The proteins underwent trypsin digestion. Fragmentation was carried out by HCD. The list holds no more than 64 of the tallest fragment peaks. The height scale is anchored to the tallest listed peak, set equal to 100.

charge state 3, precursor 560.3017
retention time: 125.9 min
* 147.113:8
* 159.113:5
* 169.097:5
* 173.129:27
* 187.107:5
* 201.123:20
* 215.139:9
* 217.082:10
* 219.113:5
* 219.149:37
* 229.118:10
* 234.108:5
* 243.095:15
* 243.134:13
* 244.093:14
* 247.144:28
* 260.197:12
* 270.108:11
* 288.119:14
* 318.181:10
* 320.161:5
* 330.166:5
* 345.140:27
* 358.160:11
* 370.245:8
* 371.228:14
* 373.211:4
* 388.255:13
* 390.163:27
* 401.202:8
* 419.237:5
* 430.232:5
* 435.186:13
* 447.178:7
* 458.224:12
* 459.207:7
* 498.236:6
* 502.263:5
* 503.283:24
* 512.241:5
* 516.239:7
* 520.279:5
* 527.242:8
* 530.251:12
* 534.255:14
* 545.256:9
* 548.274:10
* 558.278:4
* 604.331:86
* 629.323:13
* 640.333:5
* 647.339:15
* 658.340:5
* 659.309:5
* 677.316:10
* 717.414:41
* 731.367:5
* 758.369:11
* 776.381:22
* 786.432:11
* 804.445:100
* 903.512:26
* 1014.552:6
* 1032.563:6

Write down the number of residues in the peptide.
The peptide has 15 residues.

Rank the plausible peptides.
VFATDLEVSLTDQIK
Probability correct: 99%

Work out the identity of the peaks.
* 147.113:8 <y1>
* 159.113:5 <int(VS-CO)>
* 169.097:5 <int(VS-H2O)>
* 173.129:27 <int(SL-CO)>
* 187.107:5 <int(VS)>
* 201.123:20 <int(SL)>
* 215.139:9 <int(LT)>
* 217.082:10 <int(TD)>
* 219.113:5 <int(FA)>
* 219.149:37 <a2>
* 229.118:10 <int(DL)>
* 234.108:5 <unknown>
* 243.095:15 <unknown>
* 243.134:13 <int(LE)>
* 244.093:14 <int(DQ)>
* 247.144:28 <b2>
* 260.197:12 <y2>
* 270.108:11 <int(ATD-H2O)>
* 288.119:14 <int(ATD)>
* 318.181:10 <b3>
* 320.161:5 <int(FAT)>
* 330.166:5 <int(TDL)>
* 345.140:27 <int(TDQ)>
* 358.160:11 <int(DLE)>
* 370.245:8 <y3-H2O>
* 371.228:14 <y3-NH3>
* 373.211:4 <unknown>
* 388.255:13 <y3>
* 390.163:27 <unknown>
* 401.202:8 <int(ATDL)>
* 419.237:5 <unknown>
* 430.232:5 <unknown>
* 435.186:13 <int(FATD)>
* 447.178:7 <unknown>
* 458.224:12 <int(LTDQ)>
* 459.207:7 <int(TDLE)>
* 498.236:6 <unknown>
* 502.263:5 <unknown>
* 503.283:24 <y4>
* 512.241:5 <unknown>
* 516.239:7 <unknown>
* 520.279:5 <unknown>
* 527.242:8 <unknown>
* 530.251:12 <unknown>
* 534.255:14 <b5>
* 545.256:9 <unknown>
* 548.274:10 <unknown>
* 558.278:4 <unknown>
* 604.331:86 <y5>
* 629.323:13 <b6-H2O>
* 640.333:5 <unknown>
* 647.339:15 <b6>
* 658.340:5 <unknown>
* 659.309:5 <unknown>
* 677.316:10 <unknown>
* 717.414:41 <y6>
* 731.367:5 <unknown>
* 758.369:11 <b7-H2O>
* 776.381:22 <b7>
* 786.432:11 <y7-H2O>
* 804.445:100 <y7>
* 903.512:26 <y8>
* 1014.552:6 <y9-H2O>
* 1032.563:6 <y9>

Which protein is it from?
Beta sliding clamp (AZI86_06630, A0A150WQV9, Bdellovibrio bacteriovorus), residues 44 to 58 (other genes whose proteins hold it: 1).

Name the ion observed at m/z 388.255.
m/z 388.255 is due to y3, that is, the last 3 residues (QIK), charge 1+.